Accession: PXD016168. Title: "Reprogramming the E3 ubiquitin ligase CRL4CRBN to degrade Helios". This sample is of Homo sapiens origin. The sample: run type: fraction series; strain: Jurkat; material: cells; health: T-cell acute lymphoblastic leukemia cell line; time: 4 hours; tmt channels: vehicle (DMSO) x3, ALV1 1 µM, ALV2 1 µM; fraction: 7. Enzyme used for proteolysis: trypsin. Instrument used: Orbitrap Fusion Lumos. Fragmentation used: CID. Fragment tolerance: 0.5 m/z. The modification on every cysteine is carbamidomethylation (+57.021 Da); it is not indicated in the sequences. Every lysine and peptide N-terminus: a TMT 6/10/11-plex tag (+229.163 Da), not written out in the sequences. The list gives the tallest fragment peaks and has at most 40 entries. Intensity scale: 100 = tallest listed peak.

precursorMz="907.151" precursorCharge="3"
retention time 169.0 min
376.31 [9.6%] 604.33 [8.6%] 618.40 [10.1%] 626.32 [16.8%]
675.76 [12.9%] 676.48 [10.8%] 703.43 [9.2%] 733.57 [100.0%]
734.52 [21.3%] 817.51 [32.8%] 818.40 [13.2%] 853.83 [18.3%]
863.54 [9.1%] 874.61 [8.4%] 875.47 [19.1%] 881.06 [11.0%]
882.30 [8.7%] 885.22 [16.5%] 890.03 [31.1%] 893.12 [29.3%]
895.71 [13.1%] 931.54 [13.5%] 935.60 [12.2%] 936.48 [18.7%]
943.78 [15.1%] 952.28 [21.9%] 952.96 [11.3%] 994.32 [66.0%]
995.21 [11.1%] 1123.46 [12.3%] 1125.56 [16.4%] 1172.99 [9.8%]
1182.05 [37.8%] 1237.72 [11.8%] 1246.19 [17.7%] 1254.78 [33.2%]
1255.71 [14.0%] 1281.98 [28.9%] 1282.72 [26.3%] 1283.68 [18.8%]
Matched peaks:
mz,ion
376.31,y1
618.40,b3
675.76,b9^2+
703.43,y4-NH3
733.57,b10^2+ or b4
817.51,y5
818.40,y5 iso1
893.12,y13^2+
931.54,y6
935.60,b6
952.28,b14^2+
994.32,y15^2+
1123.46,b17^2+
1125.56,y17^2+
1182.05,y18^2+
1237.72,y9-NH3
1254.78,y9
1255.71,y9 iso1
First choice: QLFDSDCVRDPLLNPNMVK
Confidence: 99%
Elemental formula: C113[13C]8H197N29[15N]2O35S2 | Calculated mass: 2718.4239 Da | Share of listed intensity explained: 57% | Cleavages seen: 11 of 18 | Protein's organism: Homo sapiens | Measured neutral mass: 2718.431 Da